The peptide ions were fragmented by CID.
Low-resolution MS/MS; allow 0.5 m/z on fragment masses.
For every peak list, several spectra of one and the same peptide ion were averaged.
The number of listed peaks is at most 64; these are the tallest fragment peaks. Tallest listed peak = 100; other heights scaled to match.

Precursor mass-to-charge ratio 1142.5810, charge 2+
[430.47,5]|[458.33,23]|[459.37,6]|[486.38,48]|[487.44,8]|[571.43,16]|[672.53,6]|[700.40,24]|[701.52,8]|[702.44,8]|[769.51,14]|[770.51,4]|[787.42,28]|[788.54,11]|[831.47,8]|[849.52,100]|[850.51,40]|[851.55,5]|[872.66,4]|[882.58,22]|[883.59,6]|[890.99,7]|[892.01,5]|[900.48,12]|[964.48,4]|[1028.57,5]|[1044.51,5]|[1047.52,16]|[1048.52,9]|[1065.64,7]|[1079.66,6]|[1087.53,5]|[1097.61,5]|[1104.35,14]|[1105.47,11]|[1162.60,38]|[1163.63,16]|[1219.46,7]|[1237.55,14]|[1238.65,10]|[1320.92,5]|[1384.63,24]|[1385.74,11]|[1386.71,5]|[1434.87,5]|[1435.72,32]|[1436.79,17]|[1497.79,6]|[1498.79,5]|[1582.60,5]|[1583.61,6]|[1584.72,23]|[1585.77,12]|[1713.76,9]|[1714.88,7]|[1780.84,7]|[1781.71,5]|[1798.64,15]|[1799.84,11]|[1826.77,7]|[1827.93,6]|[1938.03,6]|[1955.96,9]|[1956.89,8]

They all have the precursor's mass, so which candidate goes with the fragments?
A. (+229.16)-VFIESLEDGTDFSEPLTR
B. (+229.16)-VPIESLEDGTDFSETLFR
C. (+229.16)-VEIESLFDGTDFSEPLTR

It's C: (+229.16)-VEIESLFDGTDFSEPLTR. Series b and y, matched ions: 14 for A, 2 for B and 24 for C.

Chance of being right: 99%
Annotation:
- y4, 486.38
- y7, 849.52
- y8, 964.48
- y9, 1065.64
- y11, 1237.55
- y12, 1384.63
- y13, 1497.79
- y14, 1584.72
- y15, 1713.76
- y16, 1826.77
- y17, 1955.96
- b2, 458.33
- b3, 571.43
- b4, 700.40
- b5, 787.42
- b6, 900.48
- b8, 1162.60
- b11, 1435.72
- y7-H2O, 831.47
- y11-H2O, 1219.46
- y17-H2O, 1938.03
- b5-H2O, 769.51
- b6-H2O, 882.58
- b14-H2O, 1780.84
- a4, 672.53
- a6, 872.66
- b7 or y9-H2O, 1047.52
- b2 13C, 459.37
- y4 13C, 487.44
- b4 13C, 701.52
- b5-H2O 13C, 770.51
- b5 13C, 788.54
- y7 13C, 850.51
- b6-H2O 13C, 883.59
- b8 13C, 1163.63
- y11 13C, 1238.65
- y12 13C, 1385.74
- b11 13C, 1436.79
- y13 13C, 1498.79
- y14 13C, 1585.77
- y15 13C, 1714.88
- b14-H2O 13C, 1781.71
- y16 13C, 1827.93
- y17 13C, 1956.89